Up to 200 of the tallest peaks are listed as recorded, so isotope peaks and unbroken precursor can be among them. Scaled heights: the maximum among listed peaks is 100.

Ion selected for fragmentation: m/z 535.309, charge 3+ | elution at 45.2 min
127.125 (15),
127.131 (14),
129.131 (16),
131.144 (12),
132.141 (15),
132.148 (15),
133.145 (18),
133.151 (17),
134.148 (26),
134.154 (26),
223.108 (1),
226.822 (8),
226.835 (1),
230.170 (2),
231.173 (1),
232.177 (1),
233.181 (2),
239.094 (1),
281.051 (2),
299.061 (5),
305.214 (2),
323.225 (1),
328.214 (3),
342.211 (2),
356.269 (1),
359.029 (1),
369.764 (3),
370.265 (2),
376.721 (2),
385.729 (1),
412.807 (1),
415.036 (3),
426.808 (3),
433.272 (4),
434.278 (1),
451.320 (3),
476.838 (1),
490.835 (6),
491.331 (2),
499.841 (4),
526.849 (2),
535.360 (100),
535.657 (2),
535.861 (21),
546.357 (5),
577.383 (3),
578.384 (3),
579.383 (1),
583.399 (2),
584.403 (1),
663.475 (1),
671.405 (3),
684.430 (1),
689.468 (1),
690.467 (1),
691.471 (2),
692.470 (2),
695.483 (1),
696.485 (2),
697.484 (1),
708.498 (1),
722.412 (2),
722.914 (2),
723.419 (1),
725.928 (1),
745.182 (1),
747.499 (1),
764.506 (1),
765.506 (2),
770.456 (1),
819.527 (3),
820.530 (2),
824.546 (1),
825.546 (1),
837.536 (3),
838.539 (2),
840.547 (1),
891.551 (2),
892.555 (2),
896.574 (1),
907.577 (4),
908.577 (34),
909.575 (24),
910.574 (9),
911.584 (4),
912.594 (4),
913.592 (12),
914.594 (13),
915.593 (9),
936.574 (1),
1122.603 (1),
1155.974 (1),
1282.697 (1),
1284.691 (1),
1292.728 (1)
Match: [TMTpro]-QLHSYGYK[TMTpro] (prob. 0.90)
Elemental formula: C62[13C]14H116N14[15N]4O19; Theoretical neutral mass: 1602.9015 Da; Bond coverage: 6 of 7; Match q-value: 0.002; Precursor neutral mass: 1602.905 Da; Residues whose order the peaks leave open: G6-Y7
Peak labels: 451.320 [y1], 671.405 [y3], 433.272 [b1], 546.357 [b2], 342.211 [b3(2+)], 770.456 [b4], 385.729 [b4(2+)], 376.721 [b4-H2O(2+)], 305.214 [whole tag], 127.125 [reporter ion], 127.131 [reporter ion], 129.131 [reporter ion], 131.144 [reporter ion], 132.141 [reporter ion], 132.148 [reporter ion], 133.145 [reporter ion], 133.151 [reporter ion], 134.148 [reporter ion], 134.154 [reporter ion], 434.278 [b1 13C]

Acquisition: Enzymatic digestion was performed using trypsin. The data come from Orbitrap Fusion Lumos.